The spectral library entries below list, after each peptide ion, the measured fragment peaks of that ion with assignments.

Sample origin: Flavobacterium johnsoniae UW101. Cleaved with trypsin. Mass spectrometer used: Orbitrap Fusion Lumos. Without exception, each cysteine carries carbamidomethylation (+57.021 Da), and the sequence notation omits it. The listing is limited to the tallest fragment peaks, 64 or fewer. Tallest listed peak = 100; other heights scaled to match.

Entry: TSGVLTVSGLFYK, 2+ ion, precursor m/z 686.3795
120.0806  8 imm F
129.1019  23 y1-H2O
130.0860  3 y1-NH3
136.0756  5 imm Y
143.0812  6
147.1125  8 y1
157.0975  4 internal-GV
161.0919  25 a2
171.0762  11 b2-H2O
178.2082  3
185.1648  4
189.0868  21 b2
197.1286  3 internal-LT-H2O
199.1071  3
201.1232  4 internal-TV
215.1386  7 internal-LT
228.0978  52 b3-H2O
244.1290  15 internal-SGV
246.1084  43 b3
258.1452  6 internal-SGL
261.1593  3 internal-LF
270.1817  3 internal-GVL
283.1420  3
296.1978  3 internal-VLT-H2O
299.1717  7
300.1548  3
310.1761  22 y2
314.2064  3 internal-VLT
317.1819  57 a4
327.1663  12 b4-H2O
329.2181  3
341.1817  4
345.1769  33 b4
353.2182  3
357.2135  5 internal-SGVL
405.2134  6 internal-SGLF
413.2402  3
422.2391  6
428.2137  5
430.2659  6 a5
440.2506  20 b5-H2O
457.2446  27 y3
458.2581  9 b5
488.2509  3
541.2951  3 b6-H2O
543.3517  3
568.2761  5
570.3300  4 y4
587.3181  7
605.3279  5
627.3504  21 y5
700.4061  3
714.3819  51 y6
750.3851  3
813.4500  38 y7
856.4948  3
892.5421  4
896.4882  5 y8-H2O
914.4978  95 y8
925.4571  3
1009.5671  5 y9-H2O
1027.5811  100 y9
1126.6471  8 y10
1183.6709  26 y11
Confidence in the match: 99%